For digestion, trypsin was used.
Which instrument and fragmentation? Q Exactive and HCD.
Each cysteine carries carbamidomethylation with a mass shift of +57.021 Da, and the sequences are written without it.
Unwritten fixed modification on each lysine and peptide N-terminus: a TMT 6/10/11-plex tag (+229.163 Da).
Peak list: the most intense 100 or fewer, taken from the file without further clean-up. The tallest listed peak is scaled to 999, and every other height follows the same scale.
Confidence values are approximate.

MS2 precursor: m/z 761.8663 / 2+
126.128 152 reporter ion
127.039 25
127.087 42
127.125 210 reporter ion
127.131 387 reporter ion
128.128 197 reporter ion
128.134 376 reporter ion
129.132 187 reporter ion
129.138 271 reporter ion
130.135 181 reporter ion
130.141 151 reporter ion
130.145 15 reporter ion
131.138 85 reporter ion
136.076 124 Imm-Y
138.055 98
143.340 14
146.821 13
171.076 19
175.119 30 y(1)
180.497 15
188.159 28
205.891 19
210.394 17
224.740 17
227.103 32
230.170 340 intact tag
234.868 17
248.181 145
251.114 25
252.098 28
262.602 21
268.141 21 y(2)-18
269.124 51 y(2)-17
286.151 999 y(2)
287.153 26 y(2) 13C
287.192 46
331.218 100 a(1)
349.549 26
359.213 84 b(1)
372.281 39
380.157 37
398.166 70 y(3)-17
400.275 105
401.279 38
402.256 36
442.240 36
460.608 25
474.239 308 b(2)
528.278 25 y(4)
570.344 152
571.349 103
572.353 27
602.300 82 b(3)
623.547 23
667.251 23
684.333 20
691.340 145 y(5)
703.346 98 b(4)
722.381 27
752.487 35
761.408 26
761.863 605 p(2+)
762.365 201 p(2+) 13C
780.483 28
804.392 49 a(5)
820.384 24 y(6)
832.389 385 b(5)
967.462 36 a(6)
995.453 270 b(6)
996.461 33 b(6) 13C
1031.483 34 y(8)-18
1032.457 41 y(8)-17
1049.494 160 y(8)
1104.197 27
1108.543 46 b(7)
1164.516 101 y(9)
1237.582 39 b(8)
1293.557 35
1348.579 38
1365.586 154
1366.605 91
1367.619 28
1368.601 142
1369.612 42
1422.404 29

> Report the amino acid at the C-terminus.
Arginine, i.e. R.

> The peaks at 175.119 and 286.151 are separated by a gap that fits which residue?
A difference of 111.032 is observed; it matches glutamate (E) with dehydration, residue mass 111.032.

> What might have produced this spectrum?
EDQTEYLEE(-h2o)R (high)

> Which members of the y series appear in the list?
y1, y2, y4, y5, y6, y8 and y9.

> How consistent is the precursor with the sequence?
Referenced to the computed m/z of 761.8648, the error is +2.0 ppm.